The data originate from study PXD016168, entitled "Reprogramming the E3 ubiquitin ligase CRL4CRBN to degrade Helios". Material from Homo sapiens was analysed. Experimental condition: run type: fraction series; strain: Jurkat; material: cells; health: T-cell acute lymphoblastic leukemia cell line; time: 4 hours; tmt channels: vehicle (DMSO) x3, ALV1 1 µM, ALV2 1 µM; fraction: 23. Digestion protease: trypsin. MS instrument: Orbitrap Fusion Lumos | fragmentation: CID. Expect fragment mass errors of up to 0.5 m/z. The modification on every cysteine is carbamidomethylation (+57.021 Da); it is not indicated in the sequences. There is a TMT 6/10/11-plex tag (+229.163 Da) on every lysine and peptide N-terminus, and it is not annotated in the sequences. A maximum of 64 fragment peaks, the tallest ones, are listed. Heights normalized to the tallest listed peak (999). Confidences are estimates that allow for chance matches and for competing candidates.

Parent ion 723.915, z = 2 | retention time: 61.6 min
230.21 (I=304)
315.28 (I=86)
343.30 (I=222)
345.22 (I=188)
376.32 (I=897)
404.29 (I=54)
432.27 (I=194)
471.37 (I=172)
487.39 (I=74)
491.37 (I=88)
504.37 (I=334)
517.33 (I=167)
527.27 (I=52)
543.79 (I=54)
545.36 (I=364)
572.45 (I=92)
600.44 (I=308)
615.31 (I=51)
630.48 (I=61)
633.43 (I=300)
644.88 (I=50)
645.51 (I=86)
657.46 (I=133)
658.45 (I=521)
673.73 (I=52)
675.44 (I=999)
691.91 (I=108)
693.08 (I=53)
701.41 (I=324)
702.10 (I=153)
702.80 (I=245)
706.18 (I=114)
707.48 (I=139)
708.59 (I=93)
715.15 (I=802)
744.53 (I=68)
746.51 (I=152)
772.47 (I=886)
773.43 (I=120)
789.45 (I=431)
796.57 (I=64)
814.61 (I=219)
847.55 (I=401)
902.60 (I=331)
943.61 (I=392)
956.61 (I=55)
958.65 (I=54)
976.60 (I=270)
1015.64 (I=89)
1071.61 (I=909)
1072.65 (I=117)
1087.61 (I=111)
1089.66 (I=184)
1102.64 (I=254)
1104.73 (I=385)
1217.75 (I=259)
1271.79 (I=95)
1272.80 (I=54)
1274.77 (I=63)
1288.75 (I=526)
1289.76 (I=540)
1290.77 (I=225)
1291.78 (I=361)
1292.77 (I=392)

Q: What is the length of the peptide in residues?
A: 9 residues long.

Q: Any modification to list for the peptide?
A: No.

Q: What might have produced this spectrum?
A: {"DSILNPSDK": "near certain"}

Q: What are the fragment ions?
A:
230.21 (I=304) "?"
315.28 (I=86) "?"
343.30 (I=222) "?"
345.22 (I=188) "b1"
376.32 (I=897) "y1"
404.29 (I=54) "a2"
432.27 (I=194) "b2"
471.37 (I=172) "?"
487.39 (I=74) "?"
491.37 (I=88) "y2"
504.37 (I=334) "?"
517.33 (I=167) "a3"
527.27 (I=52) "b3-18"
543.79 (I=54) "?"
545.36 (I=364) "b3"
572.45 (I=92) "?"
600.44 (I=308) "?"
615.31 (I=51) "?"
630.48 (I=61) "a4"
633.43 (I=300) "?"
644.88 (I=50) "?"
645.51 (I=86) "?"
657.46 (I=133) "y4-18"
658.45 (I=521) "b4"
673.73 (I=52) "?"
675.44 (I=999) "y4"
691.91 (I=108) "?"
693.08 (I=53) "?"
701.41 (I=324) "?"
702.10 (I=153) "?"
702.80 (I=245) "?"
706.18 (I=114) "?"
707.48 (I=139) "?"
708.59 (I=93) "?"
715.15 (I=802) "prec-18^2"
744.53 (I=68) "a5"
746.51 (I=152) "?"
772.47 (I=886) "b5"
773.43 (I=120) "b5 isotope"
789.45 (I=431) "y5"
796.57 (I=64) "?"
814.61 (I=219) "?"
847.55 (I=401) "?"
902.60 (I=331) "y6"
943.61 (I=392) "?"
956.61 (I=55) "b7"
958.65 (I=54) "?"
976.60 (I=270) "?"
1015.64 (I=89) "y7"
1071.61 (I=909) "b8"
1072.65 (I=117) "b8 isotope"
1087.61 (I=111) "?"
1089.66 (I=184) "?"
1102.64 (I=254) "y8"
1104.73 (I=385) "?"
1217.75 (I=259) "?"
1271.79 (I=95) "?"
1272.80 (I=54) "?"
1274.77 (I=63) "?"
1288.75 (I=526) "?"
1289.76 (I=540) "?"
1290.77 (I=225) "?"
1291.78 (I=361) "?"
1292.77 (I=392) "?"

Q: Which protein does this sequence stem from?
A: DENN domain-containing protein 1A (DENND1A, Q8TEH3), residues 678 to 686.

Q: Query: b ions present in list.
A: b1, b2, b3, b4, b5, b7 and b8.

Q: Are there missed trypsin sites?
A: There are none.